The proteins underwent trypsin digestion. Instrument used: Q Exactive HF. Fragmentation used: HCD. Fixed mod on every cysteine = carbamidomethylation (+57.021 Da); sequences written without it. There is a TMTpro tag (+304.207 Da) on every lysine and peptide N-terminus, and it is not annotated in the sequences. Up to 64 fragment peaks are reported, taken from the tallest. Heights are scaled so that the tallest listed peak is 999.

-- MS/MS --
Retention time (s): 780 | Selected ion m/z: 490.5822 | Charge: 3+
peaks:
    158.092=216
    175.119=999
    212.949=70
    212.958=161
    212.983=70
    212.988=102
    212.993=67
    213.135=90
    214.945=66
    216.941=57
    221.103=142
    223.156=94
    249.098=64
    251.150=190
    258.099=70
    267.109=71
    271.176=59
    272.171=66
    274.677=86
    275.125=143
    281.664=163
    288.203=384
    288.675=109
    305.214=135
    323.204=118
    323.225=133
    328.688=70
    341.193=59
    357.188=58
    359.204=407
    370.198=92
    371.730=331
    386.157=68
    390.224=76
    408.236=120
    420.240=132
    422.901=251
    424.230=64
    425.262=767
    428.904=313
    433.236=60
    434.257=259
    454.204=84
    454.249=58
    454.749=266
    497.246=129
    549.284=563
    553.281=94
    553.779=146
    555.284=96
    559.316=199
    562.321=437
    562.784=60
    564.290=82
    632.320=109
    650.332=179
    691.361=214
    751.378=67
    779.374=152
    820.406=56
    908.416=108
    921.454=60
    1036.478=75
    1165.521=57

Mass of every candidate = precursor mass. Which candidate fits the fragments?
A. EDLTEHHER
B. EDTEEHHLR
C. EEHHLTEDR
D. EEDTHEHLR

Candidate B.

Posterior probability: 99%
Identified fragments: 175.119 = y1; 288.203 = y2; 425.262 = y3; 213.135 = y3^2; 562.321 = y4; 281.664 = y4^2; 691.361 = y5; 820.406 = y6; 921.454 = y7; 1036.478 = y8; 434.257 = b1; 549.284 = b2; 650.332 = b3; 779.374 = b4; 908.416 = b5; 158.092 = y1-17; 271.176 = y2-17; 408.236 = y3-17; 632.320 = b3-18; 751.378 = a4; 223.156 = internal HL-28; 249.098 = internal EH-18; 251.150 = internal HL; 267.109 = internal EH; 275.125 = internal HH; 305.214 = tag ion